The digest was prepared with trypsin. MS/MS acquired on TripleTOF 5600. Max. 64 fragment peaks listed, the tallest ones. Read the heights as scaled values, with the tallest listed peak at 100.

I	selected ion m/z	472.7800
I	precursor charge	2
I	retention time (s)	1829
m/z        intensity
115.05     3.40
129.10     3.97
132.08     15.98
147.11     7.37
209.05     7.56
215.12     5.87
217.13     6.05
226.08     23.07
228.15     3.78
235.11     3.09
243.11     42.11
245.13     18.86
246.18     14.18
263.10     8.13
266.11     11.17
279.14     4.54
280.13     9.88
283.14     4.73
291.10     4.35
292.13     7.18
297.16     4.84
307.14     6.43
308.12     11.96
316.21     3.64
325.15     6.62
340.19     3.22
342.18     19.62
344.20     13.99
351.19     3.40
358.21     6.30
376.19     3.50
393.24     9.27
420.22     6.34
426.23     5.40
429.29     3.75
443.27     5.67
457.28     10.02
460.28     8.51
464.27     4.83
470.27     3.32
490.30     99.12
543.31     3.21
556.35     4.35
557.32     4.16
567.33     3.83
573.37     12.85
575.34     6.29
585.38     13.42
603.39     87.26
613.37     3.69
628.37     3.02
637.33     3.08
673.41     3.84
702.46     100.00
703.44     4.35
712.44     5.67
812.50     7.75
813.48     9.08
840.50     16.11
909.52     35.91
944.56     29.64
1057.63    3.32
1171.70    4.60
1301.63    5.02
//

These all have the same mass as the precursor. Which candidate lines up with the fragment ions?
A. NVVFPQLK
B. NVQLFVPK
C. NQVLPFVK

C, NQVLPFVK.

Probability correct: 0.99
What each peak is:
ion	m/z
y1	147.11
y2	246.18
y3	393.24
y4	490.30
y5	603.39
y6	702.46
b2	243.11
b3	342.18
y1-H2O	129.10
y7-NH3	813.48
b2-NH3	226.08
b3-NH3	325.15
a2	215.12
precursor-NH3++	464.27
precursor	944.56
internal-PF-CO	217.13
internal-PF	245.13
internal-VLPF	457.28